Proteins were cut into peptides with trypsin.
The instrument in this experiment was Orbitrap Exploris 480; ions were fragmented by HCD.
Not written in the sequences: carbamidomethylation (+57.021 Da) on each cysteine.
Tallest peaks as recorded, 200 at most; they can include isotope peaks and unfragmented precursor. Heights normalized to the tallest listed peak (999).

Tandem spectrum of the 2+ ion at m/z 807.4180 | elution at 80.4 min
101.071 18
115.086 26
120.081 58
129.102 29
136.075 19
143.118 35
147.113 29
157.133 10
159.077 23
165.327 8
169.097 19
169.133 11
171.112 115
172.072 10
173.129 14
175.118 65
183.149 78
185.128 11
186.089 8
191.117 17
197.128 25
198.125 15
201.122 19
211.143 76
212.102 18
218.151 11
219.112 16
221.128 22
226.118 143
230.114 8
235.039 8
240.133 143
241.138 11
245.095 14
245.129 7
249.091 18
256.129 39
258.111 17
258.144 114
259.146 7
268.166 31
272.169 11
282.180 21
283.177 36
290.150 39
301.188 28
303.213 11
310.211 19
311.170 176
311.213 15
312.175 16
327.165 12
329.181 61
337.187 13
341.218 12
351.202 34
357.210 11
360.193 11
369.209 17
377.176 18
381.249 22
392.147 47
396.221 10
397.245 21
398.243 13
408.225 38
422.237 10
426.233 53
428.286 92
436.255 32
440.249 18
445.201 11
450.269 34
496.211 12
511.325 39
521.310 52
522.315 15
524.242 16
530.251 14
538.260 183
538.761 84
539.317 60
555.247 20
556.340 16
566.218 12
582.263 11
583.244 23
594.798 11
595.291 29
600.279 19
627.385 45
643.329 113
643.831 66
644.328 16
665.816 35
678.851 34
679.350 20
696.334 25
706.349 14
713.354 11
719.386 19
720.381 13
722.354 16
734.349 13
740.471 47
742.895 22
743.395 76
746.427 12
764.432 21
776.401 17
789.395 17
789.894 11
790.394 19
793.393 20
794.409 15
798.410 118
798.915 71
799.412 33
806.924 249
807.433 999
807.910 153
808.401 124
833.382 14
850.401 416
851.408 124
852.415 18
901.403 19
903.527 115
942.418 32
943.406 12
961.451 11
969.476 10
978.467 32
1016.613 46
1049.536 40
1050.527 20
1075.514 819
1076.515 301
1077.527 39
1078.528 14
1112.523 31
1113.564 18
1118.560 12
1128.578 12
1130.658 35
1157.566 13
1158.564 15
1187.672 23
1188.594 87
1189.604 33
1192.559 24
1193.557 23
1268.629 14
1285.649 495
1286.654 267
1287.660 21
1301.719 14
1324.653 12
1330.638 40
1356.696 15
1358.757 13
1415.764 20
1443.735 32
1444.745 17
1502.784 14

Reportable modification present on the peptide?
No, there is none to report.

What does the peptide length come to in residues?
16 residues.

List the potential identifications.
LGSAPLPQPGTAFSDR (85%) or something else (15%)

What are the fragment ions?
1075.514,y10
1285.649,y12
850.401,y8
1076.515,y10 isotope
1286.654,y12 isotope
538.260,y10++
311.170,b4-H2O
240.133,b3-H2O
226.118,internal PQ
851.408,y8 isotope
798.410,precursor-H2O++
171.112,b2
258.144,b3
643.329,y12++
1188.594,y11
538.761,y10++ isotope
183.149,internal PL-CO
211.143,internal PL
798.915,precursor-H2O++ isotope
643.831,y12++ isotope
175.118,y1
329.181,b4
539.317,b6
120.081,imm F
426.233,b5
521.310,b6-H2O
511.325,a6
256.129,internal SAP
290.150,y2
1077.527,y10 2nd isotope
408.225,b5-H2O
143.118,a2
678.851,y13++
799.412,precursor-H2O++ 2nd isotope
1189.604,y11 isotope
436.255,internal PLPQ
1443.735,y14
978.467,y9
595.291,y5
301.188,a4
696.334,y6
159.077,internal SA
764.432,b8
1287.660,y12 2nd isotope
282.180,internal APL
679.350,y13++ isotope
169.097,internal AP
212.102,internal GTA-H2O
101.071,imm Q
852.415,y8 2nd isotope
377.176,y3
369.209,internal SAPL
1444.745,y14 isotope
191.117,internal AF-CO
312.175,b4-H2O isotope
524.242,y4
644.328,y12++ 2nd isotope
722.354,y14++
219.112,internal AF
522.315,b6-H2O isotope
1356.696,y13
198.125,internal PQ-CO
1268.629,y12-NH3
833.382,y8-NH3
1078.528,y10 3rd isotope
327.165,internal PGTA
746.427,b8-H2O
713.354,y14-H2O++
594.798,y11++
241.138,b3-H2O isotope
230.114,internal GTA
259.146,b3 isotope